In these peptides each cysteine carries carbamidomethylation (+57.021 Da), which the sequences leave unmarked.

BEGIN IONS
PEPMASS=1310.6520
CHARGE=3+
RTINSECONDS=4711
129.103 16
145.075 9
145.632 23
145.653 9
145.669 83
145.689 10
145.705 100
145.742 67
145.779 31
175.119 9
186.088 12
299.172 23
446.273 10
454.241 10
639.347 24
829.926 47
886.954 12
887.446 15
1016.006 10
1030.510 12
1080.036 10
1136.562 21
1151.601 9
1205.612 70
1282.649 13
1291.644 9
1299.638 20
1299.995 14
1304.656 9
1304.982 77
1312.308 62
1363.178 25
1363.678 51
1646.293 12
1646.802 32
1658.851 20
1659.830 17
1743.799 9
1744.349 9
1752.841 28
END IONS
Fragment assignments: 175.119 (y1); 446.273 (y4); 1205.612 (y11); 1658.851 (y15); 829.926 (y15^2); 886.954 (y16^2); 1030.510 (y18^2); 1646.293 (y29^2); 186.088 (b2); 299.172 (b3); 639.347 (b6); 1136.562 (b20^2); 1363.178 (b24^2); 1304.656 (prec-18^3); 1304.982 (prec-17^3); 454.241 (int. PNNK); 1363.678 (b24^2+i); 1646.802 (y29^2+i)
Candidate peptides:
  NALKPDNRIESEGGFIETWNPNNKPFQCAGVALSR (very likely, 90%)
Mods: only the fixed ones
Theoretical neutral mass: 3928.9279 Da
Error: +1.6 ppm
Specificity: one end was not made by the enzyme
Order not shown by the fragments: N1-A2, K4-D6, N7-E17, T18-W19, P21-K24, P25-V31, A32-S34

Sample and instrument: Experimental condition: material: tempeh; extract: SDS lysate, S-Trap tryptic peptides. Peptides were produced with trypsin as the protease. Acquisition: HCD on Orbitrap Exploris 480.